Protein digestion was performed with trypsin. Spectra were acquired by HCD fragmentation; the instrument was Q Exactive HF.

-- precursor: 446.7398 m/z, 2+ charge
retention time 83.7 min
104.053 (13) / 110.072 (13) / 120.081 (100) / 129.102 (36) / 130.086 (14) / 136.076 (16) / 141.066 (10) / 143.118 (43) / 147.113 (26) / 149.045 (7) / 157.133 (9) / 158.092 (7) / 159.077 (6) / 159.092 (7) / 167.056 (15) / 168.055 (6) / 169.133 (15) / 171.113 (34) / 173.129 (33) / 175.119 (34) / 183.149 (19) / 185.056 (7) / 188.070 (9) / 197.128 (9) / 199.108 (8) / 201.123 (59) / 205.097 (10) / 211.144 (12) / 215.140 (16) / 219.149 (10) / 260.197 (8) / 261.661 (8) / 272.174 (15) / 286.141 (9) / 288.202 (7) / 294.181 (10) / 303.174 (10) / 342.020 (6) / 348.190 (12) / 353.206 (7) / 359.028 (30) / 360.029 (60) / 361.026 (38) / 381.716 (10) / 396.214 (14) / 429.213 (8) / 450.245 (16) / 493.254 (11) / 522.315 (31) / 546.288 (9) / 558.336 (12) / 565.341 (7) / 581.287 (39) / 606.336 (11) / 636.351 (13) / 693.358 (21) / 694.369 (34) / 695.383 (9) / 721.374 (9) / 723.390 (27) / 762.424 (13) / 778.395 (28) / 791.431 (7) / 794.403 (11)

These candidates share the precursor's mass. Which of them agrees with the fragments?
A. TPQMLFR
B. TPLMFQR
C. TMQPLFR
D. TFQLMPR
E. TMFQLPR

Option B. Compare the matched b and y ions: 5 for A, 8 for B, 3 for C, 4 for D and 4 for E.

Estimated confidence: almost certain
Identified fragments: 175.119 [y1]; 303.174 [y2]; 450.245 [y3]; 581.287 [y4]; 694.369 [y5]; 791.431 [y6]; 396.214 [y6^2]; 199.108 [b2]; 158.092 [y1-17]; 294.181 [b3-18]; 171.113 [a2]; 104.053 [imm(M)]; 120.081 [imm(F)]